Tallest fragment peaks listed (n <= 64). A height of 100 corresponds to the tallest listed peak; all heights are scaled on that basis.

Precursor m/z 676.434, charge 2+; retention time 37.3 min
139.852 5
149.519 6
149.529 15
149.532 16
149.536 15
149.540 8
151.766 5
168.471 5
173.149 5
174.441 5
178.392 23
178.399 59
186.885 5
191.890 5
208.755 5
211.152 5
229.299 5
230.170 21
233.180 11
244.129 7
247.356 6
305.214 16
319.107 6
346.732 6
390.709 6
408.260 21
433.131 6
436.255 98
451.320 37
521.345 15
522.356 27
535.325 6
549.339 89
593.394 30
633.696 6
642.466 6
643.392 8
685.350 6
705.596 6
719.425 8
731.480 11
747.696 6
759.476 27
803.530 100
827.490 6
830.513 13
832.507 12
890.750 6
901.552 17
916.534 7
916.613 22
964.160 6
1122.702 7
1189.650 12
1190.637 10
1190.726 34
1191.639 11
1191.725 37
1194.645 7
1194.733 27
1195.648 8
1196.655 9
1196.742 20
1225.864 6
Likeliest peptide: (+304.21)-MLPIAAK(+304.21) (prob. 95%)
Elemental formula: C50[13C]14H112N10[15N]4O14S
Explained intensity: 49%
Cleavages seen: 5 of 6
Protein: Eukaryotic peptide chain release factor GTP-binding subunit (SUP35, P05453)
Residues: 491-497
Taxon: Saccharomyces cerevisiae
Measured neutral mass: 1350.853 Da
Specificity: one end was not made by the enzyme
Order not fixed by the main ion series: P3-I4
What each peak is: 305.214 (cleaved tag), 408.260 (a1), 436.255 (b1), 451.320 (y1), 521.345 (a2), 522.356 (y2), 549.339 (b2), 593.394 (y3), 731.480 (a4), 759.476 (b4), 803.530 (y5), 830.513 (b5), 901.552 (b6), 916.613 (y6)

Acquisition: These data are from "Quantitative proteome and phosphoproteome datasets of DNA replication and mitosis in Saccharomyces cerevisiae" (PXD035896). The biological source of the sample is Saccharomyces cerevisiae. Sample conditions: strain: W303; material: cells; genotype: wild type; medium: YEPD (yeast extract, peptone, glucose); method: TMT isobaric labelling. Protein cleavage by trypsin. Ion dissociation was performed by HCD.